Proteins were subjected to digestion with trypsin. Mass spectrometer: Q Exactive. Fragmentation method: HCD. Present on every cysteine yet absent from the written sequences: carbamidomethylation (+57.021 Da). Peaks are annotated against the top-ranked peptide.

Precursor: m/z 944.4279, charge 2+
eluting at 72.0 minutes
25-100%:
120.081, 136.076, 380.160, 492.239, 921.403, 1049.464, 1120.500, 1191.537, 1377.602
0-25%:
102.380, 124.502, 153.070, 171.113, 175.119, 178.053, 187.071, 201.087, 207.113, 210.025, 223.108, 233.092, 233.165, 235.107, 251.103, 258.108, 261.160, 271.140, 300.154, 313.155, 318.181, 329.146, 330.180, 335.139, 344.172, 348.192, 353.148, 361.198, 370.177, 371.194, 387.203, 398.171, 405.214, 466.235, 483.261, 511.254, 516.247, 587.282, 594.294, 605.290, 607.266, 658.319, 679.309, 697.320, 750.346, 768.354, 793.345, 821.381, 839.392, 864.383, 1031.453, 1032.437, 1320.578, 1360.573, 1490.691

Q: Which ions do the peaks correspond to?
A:
| m/z | ion |
|---|---|
| 175.119 | y1 +R |
| 361.198 | y2 +W |
| 492.239 | y3 +M |
| 607.266 | y4 +D |
| 793.345 | y5 +W |
| 864.383 | y6 +A |
| 921.403 | y7 +G |
| 1049.464 | y8 +Q |
| 1120.500 | y9 +A |
| 1191.537 | y10 +A |
| 1320.578 | y11 +E |
| 1377.602 | y12 +G |
| 1490.691 | y13 +L |
| 251.103 | b2 +YS |
| 398.171 | b3 +F |
| 511.254 | b4 +L |
| 697.320 | b6 +GE |
| 768.354 | b7 +A |
| 839.392 | b8 +A |
| 344.172 | y2-NH3 |
| 1031.453 | y8-H2O |
| 1032.437 | y8-NH3 |
| 1360.573 | y12-NH3 |
| 233.092 | b2-H2O |
| 380.160 | b3-H2O |
| 679.309 | b6-H2O |
| 750.346 | b7-H2O |
| 821.381 | b8-H2O |
| 223.108 | a2 |
| 370.177 | a3 |
| 483.261 | a4 |
| 171.113 | int(LG) |
| 187.071 | int(GE) |
| 201.087 | int(EA) |
| 207.113 | int(SF-CO) |
| 233.165 | int(FL-CO) |
| 235.107 | int(SF) |
| 258.108 | int(GEA) |
| 261.160 | int(FL) |
| 271.140 | int(AAQ) |
| 300.154 | int(LGE) |
| 318.181 | int(FLG) |
| 329.146 | int(GEAA) |
| 330.180 | int(SFL-H2O) |
| 348.192 | int(SFL) |
| 371.194 | int(LGEA) |
| 405.214 | int(SFLG) |
| 120.081 | F immonium |
| 136.076 | Y immonium |

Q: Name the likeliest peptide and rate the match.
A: YSFLGEAAQGAWDMWR
ID confidence: 0.99
Alternative assignments: -

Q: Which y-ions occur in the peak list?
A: y1, y2, y3, y4, y5, y6, y7, y8, y9, y10, y11, y12 and y13.

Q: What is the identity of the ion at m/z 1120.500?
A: The identity of the m/z 1120.500 peak is y9: the last 9 residues (AQGAWDMWR), charge 1+.